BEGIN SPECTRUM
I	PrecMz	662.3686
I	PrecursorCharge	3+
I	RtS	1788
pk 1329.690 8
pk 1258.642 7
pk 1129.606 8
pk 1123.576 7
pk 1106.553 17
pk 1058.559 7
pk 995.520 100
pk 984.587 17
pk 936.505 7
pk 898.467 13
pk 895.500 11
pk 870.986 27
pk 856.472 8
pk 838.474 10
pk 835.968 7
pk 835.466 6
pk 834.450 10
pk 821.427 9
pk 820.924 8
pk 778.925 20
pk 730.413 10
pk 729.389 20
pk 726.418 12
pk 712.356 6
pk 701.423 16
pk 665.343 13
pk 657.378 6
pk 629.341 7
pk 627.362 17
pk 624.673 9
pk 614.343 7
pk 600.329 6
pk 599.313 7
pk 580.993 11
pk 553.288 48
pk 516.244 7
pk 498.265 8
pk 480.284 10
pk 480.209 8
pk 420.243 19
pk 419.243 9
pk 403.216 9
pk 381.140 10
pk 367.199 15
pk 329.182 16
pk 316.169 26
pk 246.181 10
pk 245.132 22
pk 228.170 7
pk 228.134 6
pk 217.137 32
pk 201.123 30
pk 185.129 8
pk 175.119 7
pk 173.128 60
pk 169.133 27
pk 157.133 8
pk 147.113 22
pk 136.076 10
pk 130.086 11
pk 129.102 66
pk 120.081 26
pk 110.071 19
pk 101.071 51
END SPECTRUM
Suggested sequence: LMAIVKAEAYGHGLEGVVK (99%)
Elemental formula: C90H149N23O25S
Monoisotopic mass: 1984.0816 Da
Source protein: Alanine racemase (Amuc_1850, B2UN53)
Protein positions: 34-52
Species: Akkermansia muciniphila
Neutral mass: 1984.084 Da
Explained peaks: {"immonium H": 110.07, "y1-H2O": 129.10, "y1-NH3": 130.09, "immonium Y": 136.08, "y1": 147.11, "y3^2": 173.13, "a2": 217.14, "y2-H2O": 228.17, "b2": 245.13, "y2": 246.18, "b3": 316.17, "y17^3": 580.99, "y18^3": 624.67, "y13^2": 665.34, "y7": 701.42, "y14^2": 729.39, "y15^2": 778.93, "b16^2": 820.92, "b16^2 13C": 821.43, "y16^2": 835.47, "y16^2 13C": 835.97, "y8": 838.47, "y17^2": 870.99, "y9": 895.50, "y18^2": 936.51, "y10": 1058.56, "y11": 1129.61, "y12": 1258.64, "y13": 1329.69}
Looks chimeric with: TVQPGDVFIGYK (2+), giving b2 201.12, b3 329.18, y3 367.20, y4 480.28, y6 726.42, y8 898.47, y9 995.52, y10 1123.58

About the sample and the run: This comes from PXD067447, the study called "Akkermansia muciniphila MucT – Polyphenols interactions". The sample comes from Akkermansia muciniphila ATCC BAA-835. Conditions of this sample: strain: MucT (ATCC BAA-835); material: cells; medium: basal medium; treatment: vehicle control; time: 21 h. Proteolytic enzyme: trypsin. These are HCD spectra acquired on Orbitrap Exploris 480.